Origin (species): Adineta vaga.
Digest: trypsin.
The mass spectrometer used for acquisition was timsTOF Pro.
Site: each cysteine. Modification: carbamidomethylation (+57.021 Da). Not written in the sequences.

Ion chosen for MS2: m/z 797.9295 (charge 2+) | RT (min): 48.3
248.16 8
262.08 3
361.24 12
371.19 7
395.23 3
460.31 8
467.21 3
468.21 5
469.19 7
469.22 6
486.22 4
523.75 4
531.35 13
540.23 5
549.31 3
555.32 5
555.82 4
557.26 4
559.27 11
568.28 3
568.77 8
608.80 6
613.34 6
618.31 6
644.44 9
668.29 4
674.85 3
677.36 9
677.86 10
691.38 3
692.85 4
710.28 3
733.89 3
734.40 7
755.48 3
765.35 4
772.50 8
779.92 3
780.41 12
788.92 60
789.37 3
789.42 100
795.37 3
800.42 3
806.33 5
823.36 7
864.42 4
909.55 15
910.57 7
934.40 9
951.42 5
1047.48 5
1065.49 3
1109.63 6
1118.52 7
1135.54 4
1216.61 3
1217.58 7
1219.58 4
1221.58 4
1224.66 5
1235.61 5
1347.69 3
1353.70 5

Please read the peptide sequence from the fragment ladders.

Precursor record: m/z 797.9295 | charge 2+ | neutral mass 1593.844 Da.

From the C-terminus, the y series, with water plus one proton (19.018) as its origin:
y2 248.16: +229.14 = perhaps K + T (order unknown)
y3 361.24: +113.08 = L/I
y4 460.31: +99.07 = V
y5 531.35: +71.04 = A
y6 644.44: +113.09 = L/I
y7 772.50: +128.06 = Q
y8 909.55: +137.05 = H
y10 1109.63: +200.08 = perhaps A + E (order unknown)
y11 1224.66: +115.03 = D
y12 1353.70: +129.04 = E
Beyond the last y ion, up to the whole peptide (MH+): 241.15 = perhaps L/I + Q (order unknown)

b series, reading in from the N-terminus, initial value a proton (1.007):
b(n) 371.19: +370.18 = a gap that this step does not resolve
b(n) 486.22: +115.03 = D
b(n) 557.26: +71.04 = A
b(n) 823.36: +266.10 = perhaps E + H (order unknown)
b(n) 951.42: +128.06 = Q
b(n) 1135.54: +184.12 = perhaps A + L/I (order unknown)
b(n) 1347.69: +212.15 = perhaps L/I + V (order unknown)
MH+ less water exceeds the last b ion by 229.15, corresponding to perhaps K + T (order unknown)

Between the cleavages of b 557.26 and y 909.55, by the precursor mass: 129.05 = E

Reading, N- to C-terminus: [241.15]EDAEHQLAVL[229.14] (unresolved stretches are given as masses). Mass does not tell L from I, so L stands for either.

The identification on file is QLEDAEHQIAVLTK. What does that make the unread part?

- QL: calculated 241.143, observed 241.15
- TK: calculated 229.143, observed 229.14
Whole peptide: calculated 1593.836 Da, measured 1593.844.

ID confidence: high
Marked peaks: 789.42: precursor-NH3 2+ | 788.92: precursor-H2O 2+ | 909.55: y8 | 531.35: y5 | 361.24: y3 | 559.27: b10-H2O 2+ | 677.86: y12 2+ isotope | 934.40: b8-NH3 | 677.36: y12 2+ | 644.44: y6 | 772.50: y7 | 248.16: y2 | 460.31: y4 | 823.36: b7 | 1217.58: b11-NH3 | 371.19: b3 | 469.19: b4-NH3 | 1118.52: b10-NH3 | 608.80: b11-H2O 2+ | 1109.63: y10 | 1353.70: y12 | 540.23: b5-NH3 | 555.32: y10 2+ | 951.42: b8 | 1047.48: b9-NH3 | 1224.66: y11 | 468.21: b4-H2O | 806.33: b7-NH3 | 668.29: b6-H2O | 557.26: b5 | 1135.54: b10 | 486.22: b4 | 523.75: b9-H2O 2+ | 568.28: b10 2+ | 733.89: y13 2+ | 467.21: b8-H2O 2+ | 795.37: a7 | 1347.69: b12 | 1216.61: b11-H2O